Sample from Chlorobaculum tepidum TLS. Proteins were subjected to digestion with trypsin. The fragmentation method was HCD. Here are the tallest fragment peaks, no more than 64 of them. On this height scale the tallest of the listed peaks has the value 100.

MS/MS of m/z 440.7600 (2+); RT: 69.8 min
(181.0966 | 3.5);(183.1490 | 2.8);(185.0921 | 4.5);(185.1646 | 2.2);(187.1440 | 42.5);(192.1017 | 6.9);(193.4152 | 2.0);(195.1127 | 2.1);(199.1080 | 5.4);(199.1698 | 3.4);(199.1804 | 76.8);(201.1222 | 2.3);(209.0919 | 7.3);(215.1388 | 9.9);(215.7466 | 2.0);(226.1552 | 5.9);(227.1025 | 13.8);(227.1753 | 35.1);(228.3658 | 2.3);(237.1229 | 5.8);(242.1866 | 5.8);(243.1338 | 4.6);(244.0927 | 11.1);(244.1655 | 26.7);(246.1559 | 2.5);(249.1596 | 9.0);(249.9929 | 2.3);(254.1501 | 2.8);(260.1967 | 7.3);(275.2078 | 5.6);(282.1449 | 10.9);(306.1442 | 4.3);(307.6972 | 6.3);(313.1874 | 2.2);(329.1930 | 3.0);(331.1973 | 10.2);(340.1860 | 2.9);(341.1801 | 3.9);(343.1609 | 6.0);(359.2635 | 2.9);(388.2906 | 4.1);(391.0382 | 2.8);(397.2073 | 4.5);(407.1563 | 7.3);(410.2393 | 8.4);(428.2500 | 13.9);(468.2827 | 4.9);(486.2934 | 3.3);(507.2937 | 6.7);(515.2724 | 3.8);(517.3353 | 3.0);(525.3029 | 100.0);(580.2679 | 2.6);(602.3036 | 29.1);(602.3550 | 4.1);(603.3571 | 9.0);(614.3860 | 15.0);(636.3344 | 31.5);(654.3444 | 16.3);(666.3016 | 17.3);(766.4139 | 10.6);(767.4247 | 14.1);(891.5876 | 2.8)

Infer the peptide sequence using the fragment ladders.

Precursor m/z = 440.7600, charge = 2+, neutral mass = 879.505 Da.

y ions read from the C-terminal end; the starting point is water plus a proton (19.018):
y2 244.1655: +225.1477 = perhaps K + P (order unknown)
y3 331.1973: +87.0318 = S
y4 428.2500: +97.0527 = P
y5 525.3029: +97.0529 = P
y6 654.3444: +129.0415 = E
y7 767.4247: +113.0803 = L/I
What remains between the final y ion and the whole peptide (MH+)? 113.09 = L/I

Together the steps give LLEPPS<gap 225.1477>, with each open stretch written as its mass. Read L as L or I.

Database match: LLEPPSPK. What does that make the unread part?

225.1477 = PK (calculated 225.148)
Calculated mass 879.507 Da; observed 879.505 Da.

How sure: 99%
Interpreted peaks: 244.17: y2, 331.20: y3, 428.25: y4, 525.30: y5, 654.34: y6, 767.42: y7, 227.18: b2, 226.16: y2-H2O, 313.19: y3-H2O, 410.24: y4-H2O, 507.29: y5-H2O, 254.15: y5-H2O²⁺, 636.33: y6-H2O, 199.18: a2, 185.09: internal PS, 195.11: internal PP, 199.11: internal EP-CO, 209.09: internal EP-H2O, 215.14: internal LE-CO, 227.10: internal EP, 243.13: internal LE, 282.14: internal PPS, 340.19: internal LEP